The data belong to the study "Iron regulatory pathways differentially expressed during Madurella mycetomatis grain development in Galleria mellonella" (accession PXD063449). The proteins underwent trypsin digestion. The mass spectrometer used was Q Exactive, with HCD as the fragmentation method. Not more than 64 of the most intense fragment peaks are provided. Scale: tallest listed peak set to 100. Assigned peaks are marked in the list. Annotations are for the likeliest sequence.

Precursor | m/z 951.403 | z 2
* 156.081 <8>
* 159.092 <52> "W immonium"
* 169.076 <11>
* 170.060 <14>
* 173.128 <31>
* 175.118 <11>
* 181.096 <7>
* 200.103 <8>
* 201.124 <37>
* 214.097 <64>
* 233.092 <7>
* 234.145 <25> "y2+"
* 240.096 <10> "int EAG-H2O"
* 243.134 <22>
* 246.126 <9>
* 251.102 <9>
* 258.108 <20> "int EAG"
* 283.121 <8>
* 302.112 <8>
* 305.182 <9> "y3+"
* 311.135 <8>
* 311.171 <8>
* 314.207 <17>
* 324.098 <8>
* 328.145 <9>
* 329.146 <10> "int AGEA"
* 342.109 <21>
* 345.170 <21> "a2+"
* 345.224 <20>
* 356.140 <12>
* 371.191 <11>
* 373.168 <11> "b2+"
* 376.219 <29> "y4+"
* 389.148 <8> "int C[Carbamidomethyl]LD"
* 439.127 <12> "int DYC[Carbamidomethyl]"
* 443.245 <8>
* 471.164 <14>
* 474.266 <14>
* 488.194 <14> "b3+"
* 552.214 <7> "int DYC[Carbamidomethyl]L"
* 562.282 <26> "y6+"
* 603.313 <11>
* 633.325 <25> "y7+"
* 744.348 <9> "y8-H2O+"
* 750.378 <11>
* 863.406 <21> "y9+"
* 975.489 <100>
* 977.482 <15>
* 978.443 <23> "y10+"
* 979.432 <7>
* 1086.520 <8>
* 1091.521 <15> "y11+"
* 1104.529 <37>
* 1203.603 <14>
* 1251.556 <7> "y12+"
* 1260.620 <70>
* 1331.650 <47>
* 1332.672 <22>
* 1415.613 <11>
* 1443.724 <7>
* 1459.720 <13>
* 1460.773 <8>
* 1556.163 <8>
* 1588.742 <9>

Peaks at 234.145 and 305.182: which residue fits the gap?
The spacing of 71.037 matches alanine (A), whose residue mass is 71.037.

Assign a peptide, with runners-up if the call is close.
WWDYC[Carbamidomethyl]LDTEAGEAASK
Match confidence: firm, 99%
Competing matches: -